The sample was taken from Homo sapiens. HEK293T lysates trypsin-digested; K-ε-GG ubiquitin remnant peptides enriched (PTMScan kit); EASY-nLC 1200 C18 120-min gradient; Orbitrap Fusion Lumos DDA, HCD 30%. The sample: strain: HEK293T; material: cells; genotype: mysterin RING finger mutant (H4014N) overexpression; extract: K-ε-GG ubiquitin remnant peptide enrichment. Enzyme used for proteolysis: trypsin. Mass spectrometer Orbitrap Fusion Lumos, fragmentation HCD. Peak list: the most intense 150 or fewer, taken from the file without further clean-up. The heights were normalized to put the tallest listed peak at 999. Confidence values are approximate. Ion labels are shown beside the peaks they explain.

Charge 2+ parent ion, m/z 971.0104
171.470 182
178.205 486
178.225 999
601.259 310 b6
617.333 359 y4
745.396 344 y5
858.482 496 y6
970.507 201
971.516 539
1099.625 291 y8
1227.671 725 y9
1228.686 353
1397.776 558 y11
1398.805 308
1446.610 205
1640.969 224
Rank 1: [+42.0106]-ASQSQGIQQLLQAEK[+114.0429]R
Confidence in the match: 90%
Other contenders: nothing close
Modified residues: acetylation on the N-terminus and a diglycine remnant of ubiquitin on K15; Chemical formula: C80H137N27O29; Explained intensity: 47%; Bonds covered: 7 of 15; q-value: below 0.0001; Precursor neutral mass: 1940.006 Da